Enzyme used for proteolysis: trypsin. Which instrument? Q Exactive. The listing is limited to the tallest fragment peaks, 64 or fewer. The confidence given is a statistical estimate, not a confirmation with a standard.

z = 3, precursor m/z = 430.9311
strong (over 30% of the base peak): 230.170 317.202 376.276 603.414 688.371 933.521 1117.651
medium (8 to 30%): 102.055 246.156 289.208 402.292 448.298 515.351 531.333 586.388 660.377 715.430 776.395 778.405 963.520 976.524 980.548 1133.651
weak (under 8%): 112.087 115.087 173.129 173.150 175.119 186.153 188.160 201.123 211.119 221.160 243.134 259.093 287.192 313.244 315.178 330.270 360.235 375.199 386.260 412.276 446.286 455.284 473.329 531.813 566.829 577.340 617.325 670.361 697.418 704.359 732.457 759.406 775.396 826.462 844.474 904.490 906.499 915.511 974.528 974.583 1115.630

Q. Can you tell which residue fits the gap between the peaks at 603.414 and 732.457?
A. The interval measures 129.043 and matches glutamate (E), residue mass 129.043.

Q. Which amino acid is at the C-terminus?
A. K (lysine).

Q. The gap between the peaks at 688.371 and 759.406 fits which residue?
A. Measured gap 71.035 versus residue mass 71.037: a match to alanine (A).

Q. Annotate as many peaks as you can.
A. 376.276 is y1 | 603.414 is y3 | 732.457 is y4 | 974.583 is y6 | 317.202 is b1 | 688.371 is b4 | 759.406 is b5 | 915.511 is b6 | 515.351 is y2-NH3 | 586.388 is y3-NH3 | 715.430 is y4-NH3 | 844.474 is y5-NH3 | 412.276 is b2-H2O | 670.361 is b4-H2O | 289.208 is a1 | 402.292 is a2 | 531.333 is a3 | 660.377 is a4 | 102.055 is imm E | 112.087 is imm R-NH3 | 230.170 is tag ion

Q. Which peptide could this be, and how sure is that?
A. (+229.16)-SLEEARK(+229.16), 0.95

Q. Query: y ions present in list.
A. y1, y3, y4 and y6.

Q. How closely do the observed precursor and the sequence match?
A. The computed m/z is 430.9309; the error is therefore +0.4 ppm.

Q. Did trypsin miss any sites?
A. It contains 1, located after R6.

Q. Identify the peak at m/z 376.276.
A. m/z 376.276 corresponds to y1, i.e. the last residue (K), charge 1+.